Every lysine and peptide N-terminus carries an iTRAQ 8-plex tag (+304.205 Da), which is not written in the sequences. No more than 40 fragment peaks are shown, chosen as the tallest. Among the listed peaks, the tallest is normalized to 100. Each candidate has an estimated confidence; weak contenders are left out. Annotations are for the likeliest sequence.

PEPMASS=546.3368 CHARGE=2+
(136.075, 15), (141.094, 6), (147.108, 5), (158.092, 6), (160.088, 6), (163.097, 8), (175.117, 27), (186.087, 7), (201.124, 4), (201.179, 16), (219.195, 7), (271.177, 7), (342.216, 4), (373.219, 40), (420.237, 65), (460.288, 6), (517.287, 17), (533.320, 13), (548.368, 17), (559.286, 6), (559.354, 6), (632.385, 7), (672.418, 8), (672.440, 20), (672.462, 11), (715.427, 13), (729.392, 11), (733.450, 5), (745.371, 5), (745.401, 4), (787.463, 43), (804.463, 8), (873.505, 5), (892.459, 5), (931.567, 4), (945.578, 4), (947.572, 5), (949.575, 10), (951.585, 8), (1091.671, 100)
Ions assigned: 175.117: y_1 +R, 460.288: y_4 +TAL, 559.354: y_5 +V, 672.440: y_6 +I, 420.237: b_1 +D, 533.320: b_2 +I, 632.385: b_3 +V, 733.450: b_4 +T, 804.463: b_5 +A, 158.092: y_1-NH3, 271.177: y_2-NH3, 342.216: y_3-NH3, 715.427: b_4-H2O, 1091.671: prec
Top hit: DIVTALR
Est. probability: 0.99
Mods: only the fixed ones
Bond coverage: 6 of 6
Protein match: Uncharacterized protein (TEU_08165, A0A097QV02)
Species: Thermococcus eurythermalis
Precursor neutral mass: 1090.659 Da

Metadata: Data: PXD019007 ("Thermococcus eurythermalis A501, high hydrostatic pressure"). Sample species: Thermococcus eurythermalis. Sample details: strain: A501; material: cells; medium: Thermococcales rich medium; genome: CP008887-CP008888. The peptides result from digestion with trypsin. The measurements were made on TripleTOF 5600.